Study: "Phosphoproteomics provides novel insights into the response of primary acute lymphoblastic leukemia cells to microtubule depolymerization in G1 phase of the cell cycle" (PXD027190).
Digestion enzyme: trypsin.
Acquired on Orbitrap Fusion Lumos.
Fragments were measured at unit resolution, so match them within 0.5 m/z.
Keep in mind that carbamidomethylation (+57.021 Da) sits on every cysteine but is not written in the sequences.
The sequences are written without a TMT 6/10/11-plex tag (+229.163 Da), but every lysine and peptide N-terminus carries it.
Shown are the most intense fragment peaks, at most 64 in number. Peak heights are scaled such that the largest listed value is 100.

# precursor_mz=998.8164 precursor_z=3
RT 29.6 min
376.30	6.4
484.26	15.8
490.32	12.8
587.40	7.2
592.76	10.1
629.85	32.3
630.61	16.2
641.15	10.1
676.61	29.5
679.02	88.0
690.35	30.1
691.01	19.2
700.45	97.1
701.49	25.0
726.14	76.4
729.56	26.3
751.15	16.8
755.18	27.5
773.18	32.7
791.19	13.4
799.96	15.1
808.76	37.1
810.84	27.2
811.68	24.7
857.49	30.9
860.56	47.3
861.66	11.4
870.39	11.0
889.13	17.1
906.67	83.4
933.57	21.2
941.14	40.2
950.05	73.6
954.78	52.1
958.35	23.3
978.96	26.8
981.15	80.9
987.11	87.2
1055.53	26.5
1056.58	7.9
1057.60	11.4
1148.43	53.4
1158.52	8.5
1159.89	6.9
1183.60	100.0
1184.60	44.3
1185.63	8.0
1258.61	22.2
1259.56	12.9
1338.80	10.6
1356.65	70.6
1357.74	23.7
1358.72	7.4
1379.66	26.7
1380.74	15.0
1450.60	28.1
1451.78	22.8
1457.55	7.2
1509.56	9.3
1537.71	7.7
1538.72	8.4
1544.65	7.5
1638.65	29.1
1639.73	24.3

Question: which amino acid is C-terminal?
K = lysine.

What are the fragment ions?
y1 at 376.30; y2 at 490.32; y4 at 676.61; y5 at 791.19; y6 at 958.35; y7 at 1057.60; y8 at 1158.52; y10 at 1356.65; y10²⁺ at 679.02; y11 at 1457.55; y11²⁺ at 729.56; y12 at 1544.65; y12²⁺ at 773.18; y13²⁺ at 808.76; y15²⁺ at 906.67; y19²⁺ at 1148.43; b4 at 587.40; b5 at 700.45; b8 at 1055.53; b9 at 1183.60; b11 at 1379.66; b12 at 1450.60; b12²⁺ at 726.14; b13 at 1537.71; b14 at 1638.65; b20²⁺ at 1159.89; y6-H3PO4 at 860.56; y10-H3PO4 at 1258.61; y10-H3PO4²⁺ at 629.85; b14-H2O²⁺ at 810.84; y15-H3PO4²⁺ or y14²⁺ at 857.49; y23-H2O²⁺ or y10-H2O at 1338.80; b5 M+1 at 701.49; y6-H3PO4 M+1 at 861.66; b8 M+1 at 1056.58; b9 M+1 at 1184.60; y10 M+1 at 1357.74; b11 M+1 at 1380.74; b12 M+1 at 1451.78; b13 M+1 at 1538.72; b14 M+1 at 1639.73

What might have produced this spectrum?
AGDNIPEEQPVASTPTTVS[+79.9663]DGENK - almost certain, 98%

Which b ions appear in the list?
b4, b5, b8, b9, b11, b12, b13, b14 and b20.